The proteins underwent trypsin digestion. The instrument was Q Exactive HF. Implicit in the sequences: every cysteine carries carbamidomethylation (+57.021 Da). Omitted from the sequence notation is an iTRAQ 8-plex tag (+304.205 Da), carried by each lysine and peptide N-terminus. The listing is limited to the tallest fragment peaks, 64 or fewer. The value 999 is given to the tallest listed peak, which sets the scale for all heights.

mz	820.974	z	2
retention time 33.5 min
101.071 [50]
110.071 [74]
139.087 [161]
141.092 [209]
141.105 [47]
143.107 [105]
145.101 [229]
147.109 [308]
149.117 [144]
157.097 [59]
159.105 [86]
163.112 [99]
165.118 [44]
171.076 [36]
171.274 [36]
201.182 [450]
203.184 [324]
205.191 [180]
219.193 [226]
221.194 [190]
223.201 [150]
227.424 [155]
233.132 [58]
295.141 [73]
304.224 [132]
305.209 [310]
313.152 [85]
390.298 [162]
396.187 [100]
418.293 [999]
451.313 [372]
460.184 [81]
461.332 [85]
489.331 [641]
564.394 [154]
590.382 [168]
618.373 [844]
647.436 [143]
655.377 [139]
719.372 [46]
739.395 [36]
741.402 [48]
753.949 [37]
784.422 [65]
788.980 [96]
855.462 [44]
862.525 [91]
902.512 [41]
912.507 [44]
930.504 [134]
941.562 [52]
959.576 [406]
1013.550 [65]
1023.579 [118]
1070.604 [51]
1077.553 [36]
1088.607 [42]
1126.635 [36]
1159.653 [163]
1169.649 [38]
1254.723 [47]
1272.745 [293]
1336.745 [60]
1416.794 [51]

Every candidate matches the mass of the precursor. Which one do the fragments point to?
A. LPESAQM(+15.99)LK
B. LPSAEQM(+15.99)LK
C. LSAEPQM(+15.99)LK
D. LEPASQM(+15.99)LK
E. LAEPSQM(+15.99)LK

Option E.

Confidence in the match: 99%
Annotated peaks: 101.071 is imm Q; 305.209 is cleaved tag; 390.298 is a1; 418.293 is b1; 451.313 is y1; 460.184 is internal PSQM(+15.99); 461.332 is a2; 489.331 is b2; 564.394 is y2; 590.382 is a3; 618.373 is b3; 647.436 is y3-CH4SO; 862.525 is y5-CH4SO; 902.512 is a6; 912.507 is b6-H2O; 930.504 is b6; 959.576 is y6-CH4SO; 1013.550 is b7-CH4SO; 1023.579 is y6; 1077.553 is b7; 1126.635 is b8-CH4SO; 1159.653 is y8-CH4SO